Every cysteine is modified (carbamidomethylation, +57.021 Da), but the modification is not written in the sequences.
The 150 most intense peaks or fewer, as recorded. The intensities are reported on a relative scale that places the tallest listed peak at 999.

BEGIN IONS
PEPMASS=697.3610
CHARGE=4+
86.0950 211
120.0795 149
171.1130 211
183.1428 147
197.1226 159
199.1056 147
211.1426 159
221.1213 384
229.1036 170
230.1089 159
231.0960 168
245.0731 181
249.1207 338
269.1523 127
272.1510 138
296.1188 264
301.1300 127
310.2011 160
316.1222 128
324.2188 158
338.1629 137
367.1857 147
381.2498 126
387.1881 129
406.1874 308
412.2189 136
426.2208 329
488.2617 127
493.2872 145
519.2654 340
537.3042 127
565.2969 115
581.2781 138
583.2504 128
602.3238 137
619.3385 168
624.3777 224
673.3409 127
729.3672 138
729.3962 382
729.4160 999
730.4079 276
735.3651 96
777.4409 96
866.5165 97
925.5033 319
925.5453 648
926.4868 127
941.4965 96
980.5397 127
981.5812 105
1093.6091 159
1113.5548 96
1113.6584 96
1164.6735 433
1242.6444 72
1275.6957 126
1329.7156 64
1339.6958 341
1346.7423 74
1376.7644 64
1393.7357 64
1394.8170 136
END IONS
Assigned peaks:
| m/z | ion |
|---|---|
| 406.19 | y(4) |
| 1242.64 | y(12) |
| 1339.70 | y(13) +P |
| 249.12 | b(2) +TF |
| 619.34 | b(6) |
| 86.10 | immonium L/I |
| 120.08 | immonium F |
Assignment: TFLGSILTAVADEEPESTPVPLLGSDK
Conf.: 90%
Calculated monoisotopic mass: 2785.4273 Da; Error: -4.5 ppm; Explained intensity: 13%; Bonds covered: 5 of 26; Protein match: Sperm-associated antigen 5 (SPAG5, Q96R06); Organism: Homo sapiens; Precursor neutral mass: 2785.415 Da; Order taken from the database: T1-F2, L3-I6, L7-E14, E16-L23, G24-K27

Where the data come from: This sample is of Homo sapiens origin. Conditions of this sample: strain: 201B7 induced pluripotent stem cell line (passage 32); material: cell lysate tryptic digest. enzyme=trypsin. Run on TripleTOF 5600.